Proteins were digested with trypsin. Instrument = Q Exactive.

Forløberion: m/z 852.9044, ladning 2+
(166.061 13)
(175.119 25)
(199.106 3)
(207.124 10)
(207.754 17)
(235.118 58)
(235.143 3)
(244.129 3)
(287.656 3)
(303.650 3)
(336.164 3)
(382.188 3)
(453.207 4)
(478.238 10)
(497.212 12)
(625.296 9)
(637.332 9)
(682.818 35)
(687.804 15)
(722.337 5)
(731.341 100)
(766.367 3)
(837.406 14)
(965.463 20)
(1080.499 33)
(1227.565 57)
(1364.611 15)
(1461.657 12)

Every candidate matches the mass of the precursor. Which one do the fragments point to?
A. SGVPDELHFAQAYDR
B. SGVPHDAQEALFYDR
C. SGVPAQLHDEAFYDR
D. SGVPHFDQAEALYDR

(D)

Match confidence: firm, 99%
Peak identities:
y1 +R	175.119
y3 +YD	453.207
y5 +AL	637.332
y6 +E	766.367
y7 +A	837.406
y8 +Q	965.463
y9 +D	1080.499
y10 +F	1227.565
y11 +H	1364.611
y11++	682.818
y12 +P	1461.657
y12++	731.341
b3 +SGV	244.129
b5 +PH	478.238
b7-H2O	722.337
internal-PH-CO	207.124
internal-PH	235.118
internal-PHF	382.188
internal-PHFD	497.212